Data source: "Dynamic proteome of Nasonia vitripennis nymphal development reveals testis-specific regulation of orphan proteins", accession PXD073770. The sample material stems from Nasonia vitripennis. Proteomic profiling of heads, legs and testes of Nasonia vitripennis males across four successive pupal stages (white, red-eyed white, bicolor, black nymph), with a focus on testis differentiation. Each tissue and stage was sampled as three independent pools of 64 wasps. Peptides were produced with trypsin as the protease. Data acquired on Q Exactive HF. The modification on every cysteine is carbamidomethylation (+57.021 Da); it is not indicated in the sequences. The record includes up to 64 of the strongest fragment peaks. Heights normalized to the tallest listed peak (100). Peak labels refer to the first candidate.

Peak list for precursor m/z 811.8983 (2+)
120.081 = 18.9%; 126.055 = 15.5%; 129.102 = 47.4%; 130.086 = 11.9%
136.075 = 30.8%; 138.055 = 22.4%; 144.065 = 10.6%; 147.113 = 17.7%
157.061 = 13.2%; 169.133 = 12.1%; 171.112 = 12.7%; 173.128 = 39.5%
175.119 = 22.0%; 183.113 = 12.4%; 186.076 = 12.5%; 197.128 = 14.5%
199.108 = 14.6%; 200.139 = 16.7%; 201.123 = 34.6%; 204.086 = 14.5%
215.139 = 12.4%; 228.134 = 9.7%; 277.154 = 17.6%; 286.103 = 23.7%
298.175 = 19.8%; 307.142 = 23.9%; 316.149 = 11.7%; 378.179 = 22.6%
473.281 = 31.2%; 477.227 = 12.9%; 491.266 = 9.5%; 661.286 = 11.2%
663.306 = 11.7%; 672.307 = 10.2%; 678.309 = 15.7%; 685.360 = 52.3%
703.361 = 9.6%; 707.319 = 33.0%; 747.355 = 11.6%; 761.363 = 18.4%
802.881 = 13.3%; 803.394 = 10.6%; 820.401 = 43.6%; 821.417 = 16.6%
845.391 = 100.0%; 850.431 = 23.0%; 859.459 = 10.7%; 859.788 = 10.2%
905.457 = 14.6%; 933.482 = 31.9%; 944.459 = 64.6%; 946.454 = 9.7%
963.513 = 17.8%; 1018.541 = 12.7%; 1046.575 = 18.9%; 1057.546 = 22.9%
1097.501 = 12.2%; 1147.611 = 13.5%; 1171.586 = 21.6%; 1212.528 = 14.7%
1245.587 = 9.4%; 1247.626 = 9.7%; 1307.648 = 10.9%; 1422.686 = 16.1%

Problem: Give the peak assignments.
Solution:
147.113 → y1+ +K
477.227 → y5+
707.319 → y7+ +TE
820.401 → y8+ +L
933.482 → y9+ +I
1046.575 → y10+ +L
1147.611 → y11+ +T
1307.648 → y12+ +C
1422.686 → y13+ +D
201.123 → b2+ +SL
316.149 → b3+ +D
803.394 → b7+
129.102 → y1-H2O+
130.086 → y1-NH3+
200.139 → y2-H2O+
183.113 → b2-H2O+
672.307 → b6-H2O+
173.128 → a2+

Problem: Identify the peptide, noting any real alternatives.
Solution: SLDCTLILTEGDSAK, probability 99%

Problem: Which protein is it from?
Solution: DNA topoisomerase 2 (A0A7M7QZ82), residues 475 to 489 (other genes whose proteins hold it: 3).